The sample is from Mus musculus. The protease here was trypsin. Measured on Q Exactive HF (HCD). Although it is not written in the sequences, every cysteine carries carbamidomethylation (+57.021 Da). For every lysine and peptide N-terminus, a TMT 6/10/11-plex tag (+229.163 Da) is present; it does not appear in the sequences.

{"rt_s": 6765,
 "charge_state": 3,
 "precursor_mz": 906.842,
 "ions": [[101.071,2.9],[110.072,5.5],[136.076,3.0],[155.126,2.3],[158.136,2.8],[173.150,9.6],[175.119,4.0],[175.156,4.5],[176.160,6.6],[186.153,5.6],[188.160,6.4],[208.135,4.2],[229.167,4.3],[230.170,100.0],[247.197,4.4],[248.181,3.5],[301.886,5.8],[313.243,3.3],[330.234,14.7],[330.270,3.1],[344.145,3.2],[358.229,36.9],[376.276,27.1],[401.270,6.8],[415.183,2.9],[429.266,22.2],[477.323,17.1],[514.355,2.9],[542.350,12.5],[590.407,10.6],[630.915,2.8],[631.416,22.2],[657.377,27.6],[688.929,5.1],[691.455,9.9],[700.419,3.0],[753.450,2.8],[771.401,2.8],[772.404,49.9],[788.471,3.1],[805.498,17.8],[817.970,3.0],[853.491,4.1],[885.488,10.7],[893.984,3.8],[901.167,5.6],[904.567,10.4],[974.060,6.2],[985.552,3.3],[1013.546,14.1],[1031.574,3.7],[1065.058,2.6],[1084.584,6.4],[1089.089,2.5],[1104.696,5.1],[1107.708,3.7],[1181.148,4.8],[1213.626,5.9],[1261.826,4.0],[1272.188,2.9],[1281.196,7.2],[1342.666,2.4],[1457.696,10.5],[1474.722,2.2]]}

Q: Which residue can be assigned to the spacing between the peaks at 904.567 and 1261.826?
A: The match is lysine (K) with a TMT 6/10/11-plex tag: gap 357.259, residue mass 357.258.

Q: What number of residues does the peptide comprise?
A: 18 residues long.

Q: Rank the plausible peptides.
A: QALDDLQAEEDKVNTLTK
Estimated probability: 0.99

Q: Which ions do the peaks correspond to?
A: 230.170 whole tag | 772.404 b5 | 358.229 b1 | 657.377 b4 | 376.276 y1 | 631.416 y7++ | 429.266 b2 | 805.498 y5 | 477.323 y2 | 330.234 a1 | 1013.546 b7 | 542.350 b3 | 885.488 b6 | 590.407 y3 | 1457.696 b11 | 904.567 y6 | 691.455 y4 | 401.270 a2 | 1084.584 b8 | 974.060 y13++ | 1213.626 b9 | 901.167 precursor-NH3+++ | 688.929 y8++ | 1181.148 y17++ | 853.491 y11++ | 1261.826 y7 | 1031.574 y14++ | 985.552 a7 | 344.145 internal LDD | 788.471 y5-NH3 | 817.970 y10++ | 415.183 internal ALDD | 514.355 a3 | 101.071 imm(Q) | 753.450 y9++ | 1065.058 b15++ | 1089.089 y15++ | 1342.666 b10

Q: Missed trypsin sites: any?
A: 1, C-terminal to K12.

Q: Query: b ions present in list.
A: b1, b2, b3, b4, b5, b6, b7, b8, b9, b10, b11 and b15.

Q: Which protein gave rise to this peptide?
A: Myosin-6 (Myh6, Q02566), residues 1007 to 1024 (shared; other genes: 1).